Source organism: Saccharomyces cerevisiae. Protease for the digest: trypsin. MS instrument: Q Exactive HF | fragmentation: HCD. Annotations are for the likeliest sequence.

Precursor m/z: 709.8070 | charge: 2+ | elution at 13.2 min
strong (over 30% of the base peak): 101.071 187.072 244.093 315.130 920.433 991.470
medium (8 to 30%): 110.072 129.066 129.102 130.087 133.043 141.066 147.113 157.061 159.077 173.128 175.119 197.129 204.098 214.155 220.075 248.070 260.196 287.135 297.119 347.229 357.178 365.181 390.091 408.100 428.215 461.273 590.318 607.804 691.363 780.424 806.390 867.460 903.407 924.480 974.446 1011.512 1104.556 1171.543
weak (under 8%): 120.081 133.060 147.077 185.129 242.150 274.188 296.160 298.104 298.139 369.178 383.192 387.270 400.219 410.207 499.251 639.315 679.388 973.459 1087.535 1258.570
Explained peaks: y1 +R (175.119), y2 +V (274.188), y3 +I (387.270), y5 +YE (679.388), y6 +T (780.424), y7 +S (867.460), y8 +G (924.480), y9 +S (1011.512), y10 +C[+57.0215] (1171.543), y11 +S (1258.570), b2 +C[+57.0215]S (248.070), b3 +C[+57.0215] (408.100), b3-H2O (390.091), a1 (133.043), a2 (220.075)
Best match: C[+57.0215]SC[+57.0215]SGSTYEIVR [very strong, 99%]
Modifications: carbamidomethylation on C1 and carbamidomethylation on C3; Formula: C56H91N17O22S2; Precursor mass error: +2.0 ppm; Matched intensity: 20%; Observed mass: 1417.599 Da
Looks chimeric with: ADQLANDTENSIK, 2+, precursor 709.84. Ions: y1 (147.113), b2 (187.072), y2 (260.196), b3 (315.130), y3 (347.229), b4 (428.215), y4 (461.273), b5 (499.251), y5 (590.318), y6 (691.363), y7 (806.390), y8 (920.433), y9 (991.470), y10 (1104.556)